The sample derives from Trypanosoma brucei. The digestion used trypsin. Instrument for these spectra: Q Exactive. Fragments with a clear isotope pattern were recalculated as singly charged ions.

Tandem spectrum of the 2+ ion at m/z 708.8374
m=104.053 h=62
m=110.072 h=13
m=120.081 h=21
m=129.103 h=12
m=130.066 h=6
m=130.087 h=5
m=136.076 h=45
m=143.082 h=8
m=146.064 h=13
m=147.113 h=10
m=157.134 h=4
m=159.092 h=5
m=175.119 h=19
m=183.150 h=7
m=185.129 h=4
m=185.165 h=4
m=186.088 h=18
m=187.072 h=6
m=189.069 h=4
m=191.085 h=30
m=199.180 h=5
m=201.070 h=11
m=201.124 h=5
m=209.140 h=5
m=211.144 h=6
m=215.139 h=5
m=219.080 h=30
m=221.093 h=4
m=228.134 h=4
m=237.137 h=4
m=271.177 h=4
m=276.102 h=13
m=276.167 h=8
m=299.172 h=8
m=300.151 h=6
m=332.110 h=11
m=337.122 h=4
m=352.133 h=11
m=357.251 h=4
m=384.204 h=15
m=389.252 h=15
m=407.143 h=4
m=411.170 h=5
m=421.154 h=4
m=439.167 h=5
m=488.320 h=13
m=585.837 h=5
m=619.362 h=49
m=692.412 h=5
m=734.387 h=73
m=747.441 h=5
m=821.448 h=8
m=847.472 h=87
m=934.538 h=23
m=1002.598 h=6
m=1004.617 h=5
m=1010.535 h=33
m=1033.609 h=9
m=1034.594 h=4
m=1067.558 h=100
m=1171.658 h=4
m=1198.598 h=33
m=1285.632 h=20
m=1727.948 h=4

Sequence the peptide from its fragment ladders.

From precursor m/z 708.8374 and charge 2+, the neutral mass comes to 1415.660 Da.

The y series goes from the C-terminus, and its starting value is water plus a proton (19.018):
y1 175.119: +156.101 = R
y2 276.167: +101.048 = T
y3 389.252: +113.085 = L/I
y4 488.320: +99.068 = V
y5 619.362: +131.042 = M
y6 734.387: +115.025 = D
y7 847.472: +113.085 = L/I
y8 1010.535: +163.063 = Y
y9 1067.558: +57.023 = G
y10 1198.598: +131.040 = M
y11 1285.632: +87.034 = S
Final y -> MH+: 131.04 = M

In the b series, reading runs from the N-terminus and begins at a proton (1.007):
b2 219.080: +218.073 = a gap, perhaps A + M(+15.99), or M + S
b4 407.143: +188.063 = a gap, perhaps G + M, or S + T

The peptide that matches is MSMGYLDMVLTR, with a calculated mass of 1415.661 Da. These steps cannot tell L from I.

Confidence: near certain
Annotated peaks: 104.053 (imm M), 136.076 (imm Y), 175.119 (y1), 189.069 (int(MG)), 191.085 (a2), 201.070 (b2-H2O), 215.139 (int(LT)), 219.080 (b2), 221.093 (int(GY)), 276.102 (int(SMG)), 276.167 (y2), 332.110 (b3-H2O), 352.133 (int(MGY)), 389.252 (y3), 407.143 (b4), 439.167 (int(SMGY)), 488.320 (y4), 619.362 (y5), 734.387 (y6), 847.472 (y7), 1010.535 (y8), 1067.558 (y9), 1198.598 (y10), 1285.632 (y11)